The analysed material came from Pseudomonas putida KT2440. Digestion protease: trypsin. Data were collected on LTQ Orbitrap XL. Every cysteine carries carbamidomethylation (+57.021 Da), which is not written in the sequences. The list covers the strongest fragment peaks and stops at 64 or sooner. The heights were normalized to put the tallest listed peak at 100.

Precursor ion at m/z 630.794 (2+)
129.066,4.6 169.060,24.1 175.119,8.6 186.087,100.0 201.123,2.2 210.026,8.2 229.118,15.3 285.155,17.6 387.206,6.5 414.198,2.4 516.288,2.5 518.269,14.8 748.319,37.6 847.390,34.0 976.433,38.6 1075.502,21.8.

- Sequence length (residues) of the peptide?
  Length: 11 residues.

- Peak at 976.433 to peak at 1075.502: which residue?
  Taking the difference yields 99.069, in agreement with valine (V), residue mass 99.068.

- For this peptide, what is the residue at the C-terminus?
  R, arginine.

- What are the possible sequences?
  GQVEVDDSQQR - very high

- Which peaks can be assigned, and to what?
  175.119 y1, 518.269 y4, 748.319 y6, 847.390 y7, 976.433 y8, 1075.502 y9, 186.087 b2, 285.155 b3, 414.198 b4, 169.060 b2-17, 201.123 int(VE-28), 229.118 int(VE)

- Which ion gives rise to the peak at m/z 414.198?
  m/z 414.198 is due to b4, that is, the first 4 residues (GQVE), charge 1+.